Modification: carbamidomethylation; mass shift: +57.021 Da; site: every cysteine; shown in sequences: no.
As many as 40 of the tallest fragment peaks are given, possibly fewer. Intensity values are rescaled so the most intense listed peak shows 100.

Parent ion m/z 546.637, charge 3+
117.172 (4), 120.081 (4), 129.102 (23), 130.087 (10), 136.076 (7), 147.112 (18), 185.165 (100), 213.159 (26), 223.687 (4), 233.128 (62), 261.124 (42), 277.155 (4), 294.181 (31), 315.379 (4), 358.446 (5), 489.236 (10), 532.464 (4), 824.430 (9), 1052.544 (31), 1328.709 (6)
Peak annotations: 147.112 y_1 +K | 294.181 y_2 +F | 824.430 y_6 | 1052.544 y_8 +DI | 213.159 b_2 +VL | 129.102 y_1-18 | 130.087 y_1-17 | 277.155 y_2-17 | 185.165 a_2 | 233.128 int PY-28 | 261.124 int PY | 489.236 int PYID | 120.081 F immonium | 136.076 Y immonium
Proposed peptide: VLPYIDICKIEFK
Confidence in the match: 0.99
Close rivals: n/a
PTMs: only the fixed ones
Monoisotopic mass: 1636.8899 Da
Cleavages seen: 5 of 12
Source protein: 7-carboxy-7-deazaguanine synthase (queE, A0A060HQZ9)
Protein positions: 127-139
Taxon: Nitrososphaera viennensis

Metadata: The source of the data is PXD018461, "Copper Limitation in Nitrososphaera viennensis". The sample was sourced from Nitrososphaera viennensis EN76. Sample details: strain: EN76; material: cells; treatment: copper limitation (TETA chelator); time: 13 days; extract: TRIzol protein extract. Proteins were cut into peptides with trypsin. Instrument | Q Exactive Plus. Note that fragments of known charge are reported as if singly charged.